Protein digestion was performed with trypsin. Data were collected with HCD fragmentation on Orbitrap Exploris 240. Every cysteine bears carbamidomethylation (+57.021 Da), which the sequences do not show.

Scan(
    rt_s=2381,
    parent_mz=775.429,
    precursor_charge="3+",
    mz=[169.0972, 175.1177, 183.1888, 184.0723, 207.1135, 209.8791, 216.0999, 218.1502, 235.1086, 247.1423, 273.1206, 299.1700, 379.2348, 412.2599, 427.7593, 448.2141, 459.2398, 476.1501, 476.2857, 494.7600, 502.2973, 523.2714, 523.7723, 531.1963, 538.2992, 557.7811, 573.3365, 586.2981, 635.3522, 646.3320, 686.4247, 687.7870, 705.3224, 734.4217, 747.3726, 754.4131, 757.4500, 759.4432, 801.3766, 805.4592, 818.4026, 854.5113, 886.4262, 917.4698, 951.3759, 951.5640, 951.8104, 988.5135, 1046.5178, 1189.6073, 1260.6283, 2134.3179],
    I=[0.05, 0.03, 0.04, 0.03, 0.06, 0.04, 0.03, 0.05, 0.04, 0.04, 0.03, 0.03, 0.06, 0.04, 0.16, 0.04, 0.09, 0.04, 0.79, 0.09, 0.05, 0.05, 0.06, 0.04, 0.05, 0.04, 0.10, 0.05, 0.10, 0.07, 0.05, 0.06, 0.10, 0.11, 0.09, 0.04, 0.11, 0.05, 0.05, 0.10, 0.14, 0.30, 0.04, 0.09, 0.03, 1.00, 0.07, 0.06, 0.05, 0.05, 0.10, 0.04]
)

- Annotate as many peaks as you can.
  * 218.1502 = y2
* 502.2973 = y5
* 573.3365 = y6
* 686.4247 = y7
* 757.4500 = y8
* 379.2348 = y8++
* 854.5113 = y9
* 427.7593 = y9++
* 951.5640 = y10
* 476.2857 = y10++
* 235.1086 = b2
* 705.3224 = b7
* 818.4026 = b8
* 917.4698 = b9
* 988.5135 = b10
* 1260.6283 = b14
* 801.3766 = b8-NH3
* 207.1135 = a2
* 169.0972 = int PA
* 216.0999 = int AGS
* 273.1206 = int AGSG
* 299.1700 = int LGQ
* 538.2992 = int PALAGQ

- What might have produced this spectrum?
  YAGDLGQIVAGSGALPPALAGQVAK, 0.99